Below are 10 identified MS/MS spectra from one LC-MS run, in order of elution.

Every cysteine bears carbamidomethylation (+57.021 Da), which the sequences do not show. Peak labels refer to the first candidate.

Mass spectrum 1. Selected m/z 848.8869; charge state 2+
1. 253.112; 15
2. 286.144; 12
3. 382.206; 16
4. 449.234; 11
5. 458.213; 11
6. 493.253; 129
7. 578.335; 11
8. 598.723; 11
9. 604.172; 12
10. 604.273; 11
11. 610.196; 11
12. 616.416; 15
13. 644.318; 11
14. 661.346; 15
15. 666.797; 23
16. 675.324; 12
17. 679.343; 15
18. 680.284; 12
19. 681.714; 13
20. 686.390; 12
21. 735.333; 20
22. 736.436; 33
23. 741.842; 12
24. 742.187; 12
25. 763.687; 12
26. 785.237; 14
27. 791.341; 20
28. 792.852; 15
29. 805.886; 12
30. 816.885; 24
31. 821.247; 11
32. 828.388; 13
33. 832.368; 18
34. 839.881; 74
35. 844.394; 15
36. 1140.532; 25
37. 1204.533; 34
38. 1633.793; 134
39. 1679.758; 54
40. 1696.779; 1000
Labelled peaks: y11 at 1204.53; y12(2+) +Q at 666.80; y13(2+) +H at 735.33; b4 at 493.25; b6 +PA at 661.35; y8-CH4SO at 844.39; b6-NH3 at 644.32; parent-H2O(2+) at 839.88; parent at 1696.78
Top hit: LNHQPAQM[+15.9949]SGGEQQR - 90%
Modified residues: oxidation on M8; Mass error: -9.1 ppm; Matched intensity: 68%; Taxon: Caulobacter vibrioides

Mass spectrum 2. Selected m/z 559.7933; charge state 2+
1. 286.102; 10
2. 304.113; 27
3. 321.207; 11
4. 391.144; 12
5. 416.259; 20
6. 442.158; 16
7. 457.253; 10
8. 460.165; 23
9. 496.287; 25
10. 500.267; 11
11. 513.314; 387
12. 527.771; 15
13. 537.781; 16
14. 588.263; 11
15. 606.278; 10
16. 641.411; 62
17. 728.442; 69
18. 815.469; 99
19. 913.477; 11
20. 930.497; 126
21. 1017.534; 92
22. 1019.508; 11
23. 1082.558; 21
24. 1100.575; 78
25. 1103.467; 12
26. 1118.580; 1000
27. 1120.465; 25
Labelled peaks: y4 at 416.26; y5 +P at 513.31; y6 +K at 641.41; y6(2+) at 321.21; y7 +S at 728.44; y8 +S at 815.47; y9 +D at 930.50; y10 +S at 1017.53; b3 +TSD at 304.11; b4 +S at 391.14; b6 +SK at 606.28; y5-NH3 at 496.29; y9-NH3 at 913.48; y10-H2O(2+) at 500.27; b3-H2O at 286.10; b5-H2O at 460.17; b6-H2O at 588.26; parent at 1118.58
Top hit: TSDSSKPLAGR - 99%
Modified residues: none; Mass error: -0.6 ppm; Matched intensity: 91%; Taxon: Caulobacter vibrioides

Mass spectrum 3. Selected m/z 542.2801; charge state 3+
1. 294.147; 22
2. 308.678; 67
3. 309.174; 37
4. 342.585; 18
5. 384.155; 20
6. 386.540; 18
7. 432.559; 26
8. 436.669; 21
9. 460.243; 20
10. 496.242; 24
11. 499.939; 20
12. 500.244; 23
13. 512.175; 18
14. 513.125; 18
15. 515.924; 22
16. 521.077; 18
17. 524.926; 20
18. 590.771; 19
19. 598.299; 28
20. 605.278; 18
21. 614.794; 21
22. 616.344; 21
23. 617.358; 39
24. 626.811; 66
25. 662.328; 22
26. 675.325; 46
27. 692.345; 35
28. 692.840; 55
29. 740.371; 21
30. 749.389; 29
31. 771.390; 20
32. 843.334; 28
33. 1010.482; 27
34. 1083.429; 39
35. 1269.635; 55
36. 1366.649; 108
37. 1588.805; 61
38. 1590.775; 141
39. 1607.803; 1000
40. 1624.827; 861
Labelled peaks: y5 at 616.34; y5(2+) at 308.68; y10(2+) at 500.24; y13 +GGR at 1269.64; y14(2+) +N at 692.35; y7-NH3 at 771.39; y12-NH3(2+) at 598.30; y13-NH3(2+) at 626.81; y14-NH3 at 1366.65; y15-NH3(2+) at 740.37; b11-H2O(2+) at 496.24; y14(2+)+i at 692.84
Top hit: QLNGGRPGGGDEGVRR - 90%
Modified residues: none; Mass error: -0.3 ppm; Matched intensity: 16%; Taxon: Caulobacter vibrioides

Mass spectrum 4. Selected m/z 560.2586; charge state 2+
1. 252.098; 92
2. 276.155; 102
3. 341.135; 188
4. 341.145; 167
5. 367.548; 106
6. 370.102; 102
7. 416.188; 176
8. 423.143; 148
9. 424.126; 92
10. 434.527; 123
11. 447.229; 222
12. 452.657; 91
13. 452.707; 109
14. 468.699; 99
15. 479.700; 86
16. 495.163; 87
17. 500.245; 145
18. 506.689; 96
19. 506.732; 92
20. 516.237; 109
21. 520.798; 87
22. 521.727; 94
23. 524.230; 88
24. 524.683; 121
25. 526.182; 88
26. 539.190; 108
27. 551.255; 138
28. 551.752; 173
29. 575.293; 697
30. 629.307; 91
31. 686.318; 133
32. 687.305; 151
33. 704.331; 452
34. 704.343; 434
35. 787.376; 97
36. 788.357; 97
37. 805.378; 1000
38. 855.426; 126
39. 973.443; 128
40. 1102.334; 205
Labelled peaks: y5 at 447.23; y6 +Q at 575.29; y7 +E at 704.33; y8 +T at 805.38; b4 at 416.19; y7-H2O at 686.32; y7-NH3 at 687.31; y8-H2O at 787.38; y8-NH3 at 788.36; y9-H2O at 973.44; parent-H2O(2+) at 551.26; parent-NH3(2+) at 551.75
Top hit: GAWTEQGGSAR - 90%
Modified residues: none; Mass error: -7.0 ppm; Matched intensity: 50%; Taxon: Caulobacter vibrioides

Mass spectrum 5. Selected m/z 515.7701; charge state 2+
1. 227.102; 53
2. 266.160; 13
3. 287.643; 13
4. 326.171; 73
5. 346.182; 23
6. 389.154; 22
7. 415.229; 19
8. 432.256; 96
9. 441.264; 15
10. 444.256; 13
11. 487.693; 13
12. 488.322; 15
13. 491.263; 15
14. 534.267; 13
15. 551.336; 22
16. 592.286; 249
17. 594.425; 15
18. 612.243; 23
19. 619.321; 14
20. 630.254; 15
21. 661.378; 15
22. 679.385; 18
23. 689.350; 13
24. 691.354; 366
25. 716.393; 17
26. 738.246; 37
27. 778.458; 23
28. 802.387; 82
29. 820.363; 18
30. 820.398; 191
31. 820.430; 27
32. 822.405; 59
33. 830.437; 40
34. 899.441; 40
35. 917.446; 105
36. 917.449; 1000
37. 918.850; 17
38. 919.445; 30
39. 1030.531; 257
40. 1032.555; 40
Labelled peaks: y4 at 432.26; y5 +C at 592.29; y6 +V at 691.35; y6(2+) at 346.18; y7 +E at 820.40; y8 +P at 917.45; y4-NH3 at 415.23; y5-H2O(2+) at 287.64; y7-H2O at 802.39; y8-H2O at 899.44; parent at 1030.53; PE internal at 227.10; PEV internal at 326.17; PEVCGS internal at 630.25
Top hit: IPEVCGSLR - 99%
Modified residues: only the fixed ones; Mass error: -2.0 ppm; Matched intensity: 79%; Taxon: Caulobacter vibrioides

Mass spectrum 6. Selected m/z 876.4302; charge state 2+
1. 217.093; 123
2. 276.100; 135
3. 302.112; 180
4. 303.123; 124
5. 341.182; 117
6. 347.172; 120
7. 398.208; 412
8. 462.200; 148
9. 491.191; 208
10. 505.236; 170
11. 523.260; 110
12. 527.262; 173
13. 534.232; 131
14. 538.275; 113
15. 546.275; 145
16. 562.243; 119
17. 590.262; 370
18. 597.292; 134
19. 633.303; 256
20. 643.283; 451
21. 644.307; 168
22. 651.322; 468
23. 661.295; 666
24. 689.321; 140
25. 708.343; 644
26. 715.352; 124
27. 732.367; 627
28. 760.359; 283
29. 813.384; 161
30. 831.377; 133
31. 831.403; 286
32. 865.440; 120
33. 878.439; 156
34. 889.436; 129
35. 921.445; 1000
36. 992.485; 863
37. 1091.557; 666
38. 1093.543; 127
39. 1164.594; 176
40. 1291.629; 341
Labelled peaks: y4 at 523.26; y6 +GA at 651.32; y7 +G at 708.34; y10 +GGV at 921.45; y11 +A at 992.49; y12 +V at 1091.56; y12(2+) at 546.28; b3 +GAM[+15.9949] at 276.10; b5 +VS at 462.20; b7 +GA at 590.26; b8 +A at 661.30; b9 +V at 760.36; b10 +A at 831.40; b8-H2O at 643.28; b10-H2O at 813.38; a8 at 633.30; a9 at 732.37
Top hit: GAM[+15.9949]VSGAAVAGGVGGANYAR - 90%
Modified residues: oxidation on M3; Mass error: +2.2 ppm; Matched intensity: 66%; Taxon: Caulobacter vibrioides

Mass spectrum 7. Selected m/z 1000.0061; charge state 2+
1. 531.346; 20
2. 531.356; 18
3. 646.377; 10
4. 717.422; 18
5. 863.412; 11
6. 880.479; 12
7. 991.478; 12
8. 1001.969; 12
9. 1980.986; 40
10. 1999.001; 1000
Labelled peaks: y5 at 531.35; y6 +D at 646.38; y7 +A at 717.42; y8 +Y at 880.48; b7 at 863.41; b8 +Q at 991.48; parent at 1999.00
Top hit: KLAEEYEQQYADGLITK - 90%
Modified residues: none; Mass error: +1.5 ppm; Matched intensity: 94%; Taxon: Caulobacter vibrioides

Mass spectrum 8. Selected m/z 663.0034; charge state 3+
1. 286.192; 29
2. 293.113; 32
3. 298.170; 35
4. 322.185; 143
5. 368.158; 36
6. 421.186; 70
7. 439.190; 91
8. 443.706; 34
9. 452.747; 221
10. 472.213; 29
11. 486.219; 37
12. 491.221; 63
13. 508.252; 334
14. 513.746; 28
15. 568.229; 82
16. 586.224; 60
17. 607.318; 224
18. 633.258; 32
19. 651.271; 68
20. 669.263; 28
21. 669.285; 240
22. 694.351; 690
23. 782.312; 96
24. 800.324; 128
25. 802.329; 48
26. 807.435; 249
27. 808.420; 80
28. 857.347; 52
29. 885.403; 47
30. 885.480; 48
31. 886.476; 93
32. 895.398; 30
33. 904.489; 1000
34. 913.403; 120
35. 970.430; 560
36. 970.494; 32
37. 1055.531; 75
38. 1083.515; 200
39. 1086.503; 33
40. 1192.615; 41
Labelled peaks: y2 +FR at 322.19; y4 +GE at 508.25; y5 +V at 607.32; y6 +S at 694.35; y7 +L at 807.44; y8 +P at 904.49; y8(2+) at 452.75; b4 at 439.19; b5 +E at 568.23; b6 +T at 669.29; b7 +M at 800.32; b8 +I at 913.40; b9 +G at 970.43; b10 +L at 1083.52; y4-NH3 at 491.22; y8-H2O at 886.48; b4-H2O at 421.19; b6-H2O at 651.27; b7-H2O at 782.31; b8-H2O at 895.40; HET internal at 368.16
Top hit: DVSHETMIGLPLSVGEFR - 99%
Modified residues: none; Mass error: +0.2 ppm; Matched intensity: 86%; Taxon: Caulobacter vibrioides

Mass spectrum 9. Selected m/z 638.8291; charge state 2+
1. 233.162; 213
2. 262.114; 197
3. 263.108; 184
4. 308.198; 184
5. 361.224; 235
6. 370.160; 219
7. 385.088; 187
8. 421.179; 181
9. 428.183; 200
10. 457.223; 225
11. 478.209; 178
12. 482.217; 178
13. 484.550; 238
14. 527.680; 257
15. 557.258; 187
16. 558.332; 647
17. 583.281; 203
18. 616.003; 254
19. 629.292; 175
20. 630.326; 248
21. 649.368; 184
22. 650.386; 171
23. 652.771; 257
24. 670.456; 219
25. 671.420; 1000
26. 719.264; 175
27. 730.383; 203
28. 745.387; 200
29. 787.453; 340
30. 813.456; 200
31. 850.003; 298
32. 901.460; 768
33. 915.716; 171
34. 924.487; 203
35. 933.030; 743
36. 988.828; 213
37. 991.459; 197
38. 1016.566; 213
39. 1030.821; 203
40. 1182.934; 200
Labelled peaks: y5 at 558.33; y6 +L at 671.42; y8 +DD at 901.46; b2 +FD at 263.11; parent-NH3(2+) at 630.33
Top hit: FDLDDLAAQLR - 90%
Modified residues: none; Mass error: -1.8 ppm; Matched intensity: 26%; Taxon: Caulobacter vibrioides

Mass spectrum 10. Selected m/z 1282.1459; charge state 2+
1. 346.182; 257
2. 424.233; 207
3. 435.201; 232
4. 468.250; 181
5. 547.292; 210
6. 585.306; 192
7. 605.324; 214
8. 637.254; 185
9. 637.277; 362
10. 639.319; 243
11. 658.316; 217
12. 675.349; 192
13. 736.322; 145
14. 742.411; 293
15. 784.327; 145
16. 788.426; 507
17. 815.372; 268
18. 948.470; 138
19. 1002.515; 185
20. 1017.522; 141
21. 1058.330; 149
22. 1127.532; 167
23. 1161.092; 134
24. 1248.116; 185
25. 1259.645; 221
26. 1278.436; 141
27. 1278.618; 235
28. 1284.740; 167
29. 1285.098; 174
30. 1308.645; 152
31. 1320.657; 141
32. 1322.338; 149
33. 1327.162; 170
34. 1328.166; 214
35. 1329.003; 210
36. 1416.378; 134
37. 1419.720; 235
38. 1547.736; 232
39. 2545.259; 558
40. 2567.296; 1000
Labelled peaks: y3 +MER at 435.20; y5 +SD at 637.25; y6 +V at 736.32; y8 +LV at 948.47; y13 at 1547.74; b6 at 675.35; b7 +L at 788.43; b6-NH3 at 658.32
Top hit: QLQAYALDLQNPPYLVVSDMER - 90%
Modified residues: none; Mass error: -0.6 ppm; Matched intensity: 20%; Taxon: Caulobacter vibrioides

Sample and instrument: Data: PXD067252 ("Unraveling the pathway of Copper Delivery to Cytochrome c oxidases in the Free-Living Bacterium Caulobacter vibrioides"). Origin (species): Caulobacter vibrioides NA1000. Experimental condition: strain: NA1000; material: whole cells. enzyme=trypsin. For these measurements the instrument was timsTOF Pro.